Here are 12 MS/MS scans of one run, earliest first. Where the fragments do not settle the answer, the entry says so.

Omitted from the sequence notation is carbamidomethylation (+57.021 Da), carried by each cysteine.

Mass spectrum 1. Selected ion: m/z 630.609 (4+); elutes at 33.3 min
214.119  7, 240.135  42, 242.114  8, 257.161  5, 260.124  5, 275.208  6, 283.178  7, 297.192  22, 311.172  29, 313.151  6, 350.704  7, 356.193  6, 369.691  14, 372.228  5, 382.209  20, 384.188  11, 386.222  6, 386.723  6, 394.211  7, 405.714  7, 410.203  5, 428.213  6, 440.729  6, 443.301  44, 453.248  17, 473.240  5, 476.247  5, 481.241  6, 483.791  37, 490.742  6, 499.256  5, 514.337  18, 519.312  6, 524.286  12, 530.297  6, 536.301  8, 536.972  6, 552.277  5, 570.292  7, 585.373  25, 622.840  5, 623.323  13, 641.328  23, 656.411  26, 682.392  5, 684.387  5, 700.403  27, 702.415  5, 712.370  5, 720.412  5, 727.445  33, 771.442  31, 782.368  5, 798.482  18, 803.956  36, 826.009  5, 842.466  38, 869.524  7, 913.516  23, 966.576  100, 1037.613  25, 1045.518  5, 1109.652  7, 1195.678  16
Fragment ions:
y2	275.208
y4	443.301
y5	514.337
y6	585.373
y7	656.411
y8	727.445
y9	798.482
y10	869.524
y11	966.576
y11(2+)	483.791
y12	1037.613
y12(2+)	519.312
y14	1195.678
y16(2+)	684.387
y19(2+)	803.956
y19(3+)	536.301
b4	372.228
b8	700.403
b8(2+)	350.704
b9	771.442
b9(2+)	386.222
b10	842.466
b11	913.516
b3-H2O	297.192
b8-H2O	682.392
int(AAA)	214.119
int(AAP)	240.135
int(ATS-H2O)	242.114
int(ATS)	260.124
int(AAAP)	311.172
int(PAAAA)	382.209
int(PAAAAA)	453.248
int(PAAATS)	499.256
Match: SKVGSVAAAAAPAAATSAAPAAAAAAPAKK (99%)

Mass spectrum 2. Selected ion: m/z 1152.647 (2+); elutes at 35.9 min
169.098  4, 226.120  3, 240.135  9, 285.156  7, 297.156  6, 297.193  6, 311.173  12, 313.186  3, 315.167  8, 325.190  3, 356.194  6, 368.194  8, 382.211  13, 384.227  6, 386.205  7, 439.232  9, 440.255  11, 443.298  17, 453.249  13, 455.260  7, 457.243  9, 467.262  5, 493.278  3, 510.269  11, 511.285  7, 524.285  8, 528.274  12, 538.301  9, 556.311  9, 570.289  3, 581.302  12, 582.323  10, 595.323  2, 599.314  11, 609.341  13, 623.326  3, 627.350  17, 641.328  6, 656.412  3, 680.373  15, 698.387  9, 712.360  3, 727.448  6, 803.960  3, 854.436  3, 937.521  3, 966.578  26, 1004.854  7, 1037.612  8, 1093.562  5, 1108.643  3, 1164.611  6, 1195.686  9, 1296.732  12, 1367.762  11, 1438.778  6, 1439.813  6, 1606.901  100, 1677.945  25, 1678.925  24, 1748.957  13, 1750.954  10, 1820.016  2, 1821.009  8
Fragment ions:
y4	443.298
y7	656.412
y8	727.448
y11	966.578
y12	1037.612
y13	1108.643
y14	1195.686
y15	1296.732
y16	1367.762
y19	1606.901
y19(2+)	803.960
y20	1677.945
y21	1748.957
y22	1820.016
b7	556.311
b8	627.350
b9	698.387
b12	937.521
b3-H2O	226.120
b4-H2O	325.190
b6-H2O	467.262
b7-H2O	538.301
b8-H2O	609.341
b9-H2O	680.373
int(AP)	169.098
int(AAP)	240.135
int(AAAA)	285.156
int(PAK)	297.193
int(AAAP)	311.173
int(VAAA)	313.186
int(GSVA)	315.167
int(PAAAA)	382.211
int(PAAAAA)	453.249
Match: VGSVAAAAAPAAATSAAPAAAAAAPAKK (99%)

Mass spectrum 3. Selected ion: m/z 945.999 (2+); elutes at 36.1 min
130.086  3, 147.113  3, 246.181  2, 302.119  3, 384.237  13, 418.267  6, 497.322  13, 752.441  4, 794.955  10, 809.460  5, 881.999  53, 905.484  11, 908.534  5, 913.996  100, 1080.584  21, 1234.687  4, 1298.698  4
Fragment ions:
y1	147.113
y2	246.181
y4	418.267
b3	384.237
b4	497.322
b7	752.441
b8	809.460
b9	908.534
b11	1080.584
y1-NH3	130.086
prec-CH4SO(2+)	913.996
Match: LNRLPSAGVGDM[Oxidation]VM[Oxidation]ATVK (99%)

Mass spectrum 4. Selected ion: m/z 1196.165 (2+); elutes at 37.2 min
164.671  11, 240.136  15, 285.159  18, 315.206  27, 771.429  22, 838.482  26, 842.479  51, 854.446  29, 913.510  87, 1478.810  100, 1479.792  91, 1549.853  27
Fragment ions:
y10	838.482
y18	1478.810
y19	1549.853
b3	315.206
b9	771.429
b10	842.479
b11	913.510
int(AAP)	240.136
int(AAAA)	285.159
Match: SKVGSVAAAAAPAAATSAAPAAAAAAPAK (60%)

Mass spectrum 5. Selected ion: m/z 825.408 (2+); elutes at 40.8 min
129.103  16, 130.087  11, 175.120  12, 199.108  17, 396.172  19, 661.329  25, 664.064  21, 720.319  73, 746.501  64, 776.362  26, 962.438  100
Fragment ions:
y1	175.120
y6	661.329
y7	776.362
y8	962.438
Match: VVTM[Oxidation]QIWDTAGQER (90%)

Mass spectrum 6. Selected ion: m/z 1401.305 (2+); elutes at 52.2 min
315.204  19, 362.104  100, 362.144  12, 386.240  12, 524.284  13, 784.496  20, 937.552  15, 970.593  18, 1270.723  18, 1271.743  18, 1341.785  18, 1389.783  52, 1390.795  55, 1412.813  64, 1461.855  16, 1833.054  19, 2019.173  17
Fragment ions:
y3	315.204
y4	386.240
y11	937.552
y17	1389.783
b7	784.496
b9	970.593
b13	1270.723
b14	1341.785
b15	1412.813
y17 13C	1390.795
Match: KKVDSILSVSAAAAAPAAAAAPVAAAAAAPAK (90%)

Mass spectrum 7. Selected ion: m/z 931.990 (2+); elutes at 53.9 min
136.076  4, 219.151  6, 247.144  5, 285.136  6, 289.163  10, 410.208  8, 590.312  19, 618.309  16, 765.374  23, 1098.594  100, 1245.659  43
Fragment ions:
y3	289.163
y11	1098.594
y12	1245.659
b2	247.144
b3	410.208
b5	618.309
b6	765.374
a2	219.151
a5	590.312
int(HF)	285.136
immonium Y	136.076
Match: FVYAHFPINVAVTDGGR (90%)

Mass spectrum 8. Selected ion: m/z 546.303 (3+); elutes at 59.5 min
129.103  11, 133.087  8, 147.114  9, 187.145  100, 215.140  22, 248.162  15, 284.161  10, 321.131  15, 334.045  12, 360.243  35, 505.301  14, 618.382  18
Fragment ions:
y1	147.114
y2	248.162
y5	505.301
y6	618.382
b2	215.140
y1-H2O	129.103
a2	187.145
Match: TITSIIENM[Oxidation]ITGVTK (90%)

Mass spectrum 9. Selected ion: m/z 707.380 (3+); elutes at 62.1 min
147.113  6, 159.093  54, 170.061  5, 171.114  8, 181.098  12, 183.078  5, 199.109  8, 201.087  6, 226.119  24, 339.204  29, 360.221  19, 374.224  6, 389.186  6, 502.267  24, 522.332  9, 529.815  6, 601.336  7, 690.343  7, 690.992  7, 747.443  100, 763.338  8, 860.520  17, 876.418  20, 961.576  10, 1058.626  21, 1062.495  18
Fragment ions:
y1	147.113
y4	522.332
y6	747.443
y6(2+)	374.224
y7	860.520
y8	961.576
y9	1058.626
y9(2+)	529.815
b2	201.087
b8	876.418
b9	1062.495
b2-H2O	183.078
int(AV)	171.114
int(PT-H2O)	181.098
int(PT)	199.109
int(PQ)	226.119
int(IPQ)	339.204
int(PQLY)	502.267
int(PQLYV)	601.336
immonium W	159.093
Match: EAVKEFGDWPTIPQLYVK (90%)

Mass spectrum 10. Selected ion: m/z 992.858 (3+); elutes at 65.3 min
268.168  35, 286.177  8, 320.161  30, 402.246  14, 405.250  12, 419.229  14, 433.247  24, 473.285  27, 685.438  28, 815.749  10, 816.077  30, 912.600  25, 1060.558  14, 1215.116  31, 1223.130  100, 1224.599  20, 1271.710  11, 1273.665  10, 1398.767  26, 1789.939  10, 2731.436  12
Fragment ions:
y4	402.246
y5	473.285
y7	685.438
y9	912.600
y13	1398.767
y22(2+)	1223.130
b3	286.177
b4	433.247
b3-H2O	268.168
a4	405.250
int(TAF)	320.161
int(TAFV)	419.229
Match: ITAFVPNDGCLNYIQENDKVLVAGLGR (90%)

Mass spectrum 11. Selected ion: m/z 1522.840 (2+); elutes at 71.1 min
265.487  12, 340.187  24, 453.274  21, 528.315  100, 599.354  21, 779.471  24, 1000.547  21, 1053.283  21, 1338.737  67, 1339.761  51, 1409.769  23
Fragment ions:
y6	528.315
y7	599.354
y12	1000.547
y16	1338.737
y17	1409.769
b7	779.471
int(IPE)	340.187
int(IPEL)	453.274
Match: VNIPELLLNAGSSGAAGAAPVAAATSAAAPAAAAK (60%)

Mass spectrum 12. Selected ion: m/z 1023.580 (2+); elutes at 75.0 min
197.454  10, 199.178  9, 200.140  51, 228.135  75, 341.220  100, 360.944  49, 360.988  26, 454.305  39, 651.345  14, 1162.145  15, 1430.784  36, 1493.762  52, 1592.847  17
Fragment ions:
y6	651.345
y14	1493.762
y15	1592.847
b2	228.135
b3	341.220
b4	454.305
a2	200.140
Match: NILIVPEM[Oxidation]IGSVIGIYNGK (90%)

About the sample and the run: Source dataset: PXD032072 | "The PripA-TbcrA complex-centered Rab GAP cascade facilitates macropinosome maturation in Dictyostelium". organism=Dictyostelium discoideum. The enzyme used for digestion was trypsin. Setup: Q Exactive, HCD.